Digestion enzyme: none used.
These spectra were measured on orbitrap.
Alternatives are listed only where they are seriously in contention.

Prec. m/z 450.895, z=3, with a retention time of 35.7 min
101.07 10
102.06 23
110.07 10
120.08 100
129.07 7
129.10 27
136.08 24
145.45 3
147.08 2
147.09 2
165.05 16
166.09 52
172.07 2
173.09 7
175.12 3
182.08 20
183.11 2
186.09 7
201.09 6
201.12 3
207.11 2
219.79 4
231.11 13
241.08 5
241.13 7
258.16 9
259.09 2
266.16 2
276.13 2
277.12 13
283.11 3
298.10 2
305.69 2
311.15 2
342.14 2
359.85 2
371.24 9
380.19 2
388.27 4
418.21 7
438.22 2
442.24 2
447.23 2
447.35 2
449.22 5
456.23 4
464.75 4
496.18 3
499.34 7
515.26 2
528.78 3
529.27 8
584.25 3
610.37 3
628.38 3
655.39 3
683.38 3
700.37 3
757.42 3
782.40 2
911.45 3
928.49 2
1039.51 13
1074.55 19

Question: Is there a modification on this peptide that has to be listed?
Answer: No, none.

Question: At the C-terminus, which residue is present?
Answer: Phenylalanine, written F.

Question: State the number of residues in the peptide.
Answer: Peptide length = 11 residues.

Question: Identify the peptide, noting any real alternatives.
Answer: TRLKEEGNEQF (0.99)

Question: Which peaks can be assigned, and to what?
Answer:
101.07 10 immonium Q
102.06 23 immonium E
110.07 10 unassigned
120.08 100 immonium F
129.07 7 unassigned
129.10 27 unassigned
136.08 24 unassigned
145.45 3 unassigned
147.08 2 unassigned
147.09 2 unassigned
165.05 16 unassigned
166.09 52 y1
172.07 2 internal GN
173.09 7 unassigned
175.12 3 unassigned
182.08 20 unassigned
183.11 2 unassigned
186.09 7 unassigned
201.09 6 unassigned
201.12 3 unassigned
207.11 2 unassigned
219.79 4 unassigned
231.11 13 unassigned
241.08 5 internal EE-H2O
241.13 7 b2-NH3
258.16 9 b2
259.09 2 internal EE
266.16 2 unassigned
276.13 2 y2-H2O
277.12 13 y2-NH3
283.11 3 unassigned
298.10 2 unassigned
305.69 2 b5-H2O 2+
311.15 2 unassigned
342.14 2 unassigned
359.85 2 unassigned
371.24 9 b3
380.19 2 unassigned
388.27 4 unassigned
418.21 7 unassigned
438.22 2 unassigned
442.24 2 unassigned
447.23 2 unassigned
447.35 2 unassigned
449.22 5 unassigned
456.23 4 b8-NH3 2+
464.75 4 b8 2+
496.18 3 unassigned
499.34 7 b4
515.26 2 unassigned
528.78 3 unassigned
529.27 8 b9 2+
584.25 3 unassigned
610.37 3 b5-H2O
628.38 3 b5
655.39 3 unassigned
683.38 3 unassigned
700.37 3 unassigned
757.42 3 b6
782.40 2 unassigned
911.45 3 b8-NH3
928.49 2 b8
1039.51 13 b9-H2O
1074.55 19 unassigned

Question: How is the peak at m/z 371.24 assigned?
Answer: The signal at m/z 371.24 corresponds to b3, namely the first 3 residues (TRL), charge 1+.

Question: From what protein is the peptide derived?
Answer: Tetratricopeptide repeat protein 1 (TTC1, Q99614), residues 117 to 127.